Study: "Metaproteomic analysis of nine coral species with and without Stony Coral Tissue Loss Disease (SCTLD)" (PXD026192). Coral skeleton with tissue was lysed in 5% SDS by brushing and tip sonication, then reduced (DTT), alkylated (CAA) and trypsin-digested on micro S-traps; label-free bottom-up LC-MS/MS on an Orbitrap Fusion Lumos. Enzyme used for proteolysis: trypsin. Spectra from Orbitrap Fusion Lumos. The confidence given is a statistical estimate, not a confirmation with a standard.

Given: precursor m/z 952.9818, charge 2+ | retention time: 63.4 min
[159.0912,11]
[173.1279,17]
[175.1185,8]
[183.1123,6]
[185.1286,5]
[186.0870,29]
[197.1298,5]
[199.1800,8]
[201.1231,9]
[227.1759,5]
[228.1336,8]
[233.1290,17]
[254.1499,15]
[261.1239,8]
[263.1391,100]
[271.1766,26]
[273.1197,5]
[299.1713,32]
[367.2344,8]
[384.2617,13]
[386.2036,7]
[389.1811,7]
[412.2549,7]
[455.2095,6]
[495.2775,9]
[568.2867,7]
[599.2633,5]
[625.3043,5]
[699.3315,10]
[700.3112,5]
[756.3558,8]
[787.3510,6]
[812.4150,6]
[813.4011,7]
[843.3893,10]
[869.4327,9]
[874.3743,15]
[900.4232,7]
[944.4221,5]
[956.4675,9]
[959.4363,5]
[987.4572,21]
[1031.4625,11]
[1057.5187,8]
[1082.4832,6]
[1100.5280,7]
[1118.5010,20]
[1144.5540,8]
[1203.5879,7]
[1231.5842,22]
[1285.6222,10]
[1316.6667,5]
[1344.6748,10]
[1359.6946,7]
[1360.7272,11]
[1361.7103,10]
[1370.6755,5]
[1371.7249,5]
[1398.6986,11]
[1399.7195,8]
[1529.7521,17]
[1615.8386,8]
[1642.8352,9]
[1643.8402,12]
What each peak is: {"y2": 263.14, "b3": 186.09, "b4": 299.17, "b5": 412.25, "b14": 1285.62, "b15": 1398.70, "b16": 1529.75, "b17": 1642.84, "b10-H2O": 813.40, "a4": 271.18, "a5": 384.26, "int(HIMI)": 495.28, "int(PGYHI)": 568.29, "int(PGYHIM)": 699.33, "b17 iso1": 1643.84}
Top hit: GGALLSSTSGPGYHIMIPF
Confidence: 90%
PTMs: none
Chemical formula: C87H133N21O25S
Calculated monoisotopic mass: 1903.9502 Da
Share of listed intensity explained: 41%
Backbone bonds with an ion: 7 of 18
Peptide ends: one end was not made by the enzyme
Residues whose order the peaks leave open: G1-A3, S6-H14, P18-F19